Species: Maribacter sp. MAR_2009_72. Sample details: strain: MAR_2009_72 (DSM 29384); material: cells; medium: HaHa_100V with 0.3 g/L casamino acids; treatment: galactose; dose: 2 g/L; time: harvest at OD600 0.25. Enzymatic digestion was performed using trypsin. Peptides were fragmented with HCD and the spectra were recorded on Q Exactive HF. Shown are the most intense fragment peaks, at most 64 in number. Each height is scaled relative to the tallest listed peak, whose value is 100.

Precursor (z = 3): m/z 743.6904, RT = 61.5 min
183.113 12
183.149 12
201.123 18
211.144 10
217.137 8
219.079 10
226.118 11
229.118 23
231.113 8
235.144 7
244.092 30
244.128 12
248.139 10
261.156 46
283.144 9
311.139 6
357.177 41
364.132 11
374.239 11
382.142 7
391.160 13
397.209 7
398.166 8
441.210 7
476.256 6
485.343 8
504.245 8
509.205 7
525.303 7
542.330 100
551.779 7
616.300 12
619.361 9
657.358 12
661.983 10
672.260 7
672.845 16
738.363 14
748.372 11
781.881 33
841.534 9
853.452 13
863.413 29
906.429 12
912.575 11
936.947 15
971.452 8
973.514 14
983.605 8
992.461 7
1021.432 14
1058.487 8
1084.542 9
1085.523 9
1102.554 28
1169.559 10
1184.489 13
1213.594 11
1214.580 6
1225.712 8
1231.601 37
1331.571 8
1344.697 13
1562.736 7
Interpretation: IDQFYSMIEEGMKDPAINK
Probability correct: 0.99
Mods: none; Monoisotopic mass: 2228.0493 Da; Precursor mass error: +0.0 ppm; Source protein: Chemotaxis protein MotB (SAMN05192540_2766, A0A1H4R5U2); Position in protein: 266-284; Order not fixed by the main ion series: G11-K13, P15-A16, N18-K19
Fragment annotation: 261.156 y2, 374.239 y3, 542.330 y5, 657.358 y6, 973.514 y9, 1102.554 y10, 551.779 y10++, 1231.601 y11, 616.300 y11++, 672.845 y12++, 738.363 y13++, 781.881 y14++, 863.413 y15++, 936.947 y16++, 1058.487 y18++, 229.118 b2, 357.177 b3, 504.245 b4, 244.128 y2-NH3, 525.303 y5-NH3, 1084.542 y10-H2O, 1085.523 y10-NH3, 1213.594 y11-H2O, 1214.580 y11-NH3, 992.461 y17-NH3++, 201.123 a2, 219.079 int. SM, 244.092 int. DQ, 283.144 int. FY-CO, 311.139 int. FY, 364.132 int. YSM-H2O, 382.142 int. YSM, 391.160 int. DQF, 397.209 int. DPAI